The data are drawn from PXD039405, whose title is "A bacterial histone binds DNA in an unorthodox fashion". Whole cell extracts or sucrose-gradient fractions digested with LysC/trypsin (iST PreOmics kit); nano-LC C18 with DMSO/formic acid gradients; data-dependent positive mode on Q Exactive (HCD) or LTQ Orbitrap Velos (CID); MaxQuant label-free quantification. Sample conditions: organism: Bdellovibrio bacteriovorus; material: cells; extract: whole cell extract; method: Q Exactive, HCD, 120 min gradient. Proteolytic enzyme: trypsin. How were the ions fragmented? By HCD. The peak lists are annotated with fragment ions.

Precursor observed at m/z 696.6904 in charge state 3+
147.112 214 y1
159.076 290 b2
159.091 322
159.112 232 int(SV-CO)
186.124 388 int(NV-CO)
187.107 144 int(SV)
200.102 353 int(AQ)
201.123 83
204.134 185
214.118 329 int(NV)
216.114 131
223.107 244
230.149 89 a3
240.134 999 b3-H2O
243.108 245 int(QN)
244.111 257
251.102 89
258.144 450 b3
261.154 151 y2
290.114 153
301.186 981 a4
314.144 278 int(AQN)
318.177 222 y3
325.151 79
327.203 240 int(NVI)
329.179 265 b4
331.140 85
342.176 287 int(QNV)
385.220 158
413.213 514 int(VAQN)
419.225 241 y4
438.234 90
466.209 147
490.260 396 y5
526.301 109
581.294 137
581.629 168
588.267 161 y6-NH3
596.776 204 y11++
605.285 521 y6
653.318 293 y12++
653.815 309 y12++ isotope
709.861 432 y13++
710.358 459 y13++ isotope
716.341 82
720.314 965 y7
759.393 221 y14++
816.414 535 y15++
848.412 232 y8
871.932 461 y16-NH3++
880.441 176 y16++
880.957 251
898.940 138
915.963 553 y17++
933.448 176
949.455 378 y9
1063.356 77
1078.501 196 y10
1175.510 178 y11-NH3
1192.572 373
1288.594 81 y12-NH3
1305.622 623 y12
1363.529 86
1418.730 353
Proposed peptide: ASVAQNVILNETKDDATGNK, confident
Modified residues: none
Elemental formula: C86H146N26O34
Bond coverage: 18 of 19
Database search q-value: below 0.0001
Protein match: Major outer membrane protein (Bd0427, Q6MQN4)
Residues: 286-305
Taxon: Bdellovibrio bacteriovorus
Precursor neutral mass: 2087.049 Da
Order taken from the database: A1-S2